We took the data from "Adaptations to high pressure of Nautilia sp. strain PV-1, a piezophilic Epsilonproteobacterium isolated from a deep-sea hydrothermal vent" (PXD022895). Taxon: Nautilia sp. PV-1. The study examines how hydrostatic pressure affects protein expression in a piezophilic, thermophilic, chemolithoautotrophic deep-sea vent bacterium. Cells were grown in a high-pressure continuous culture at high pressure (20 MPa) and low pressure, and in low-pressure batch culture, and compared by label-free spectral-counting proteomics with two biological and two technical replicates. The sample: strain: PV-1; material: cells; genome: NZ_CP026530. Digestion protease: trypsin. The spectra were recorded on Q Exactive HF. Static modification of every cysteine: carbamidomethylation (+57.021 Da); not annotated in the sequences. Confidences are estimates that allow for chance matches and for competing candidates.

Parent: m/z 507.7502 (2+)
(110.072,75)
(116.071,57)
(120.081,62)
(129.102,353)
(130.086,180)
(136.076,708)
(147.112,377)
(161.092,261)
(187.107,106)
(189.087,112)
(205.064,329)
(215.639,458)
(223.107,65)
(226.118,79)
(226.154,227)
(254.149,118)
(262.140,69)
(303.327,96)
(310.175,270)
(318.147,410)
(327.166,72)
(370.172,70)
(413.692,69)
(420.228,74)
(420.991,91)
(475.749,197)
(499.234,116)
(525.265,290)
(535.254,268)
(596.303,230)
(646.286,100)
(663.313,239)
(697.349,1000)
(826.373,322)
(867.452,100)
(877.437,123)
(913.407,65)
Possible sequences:
1) M(+15.99)GITAGSAYK (99%)
Modifications: oxidation on M1
Calculated monoisotopic mass: 1013.4852 Da
Precursor error: +0.7 ppm
Explained intensity: 60%
Backbone bonds with an ion: 7 of 9
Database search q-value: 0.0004
Order taken from the database: G6-A8
Fragment assignments: 129.102 -> y_1-H2O; 130.086 -> y_1-NH3; 136.076 -> immonium Y; 147.112 -> y_1; 205.064 -> b_2; 254.149 -> b_3-CH4SO; 310.175 -> y_2; 318.147 -> b_3; 475.749 -> precursor-CH4SO^2; 499.234 -> precursor-NH3^2; 525.265 -> y_5; 596.303 -> y_6; 697.349 -> y_7; 867.452 -> y_9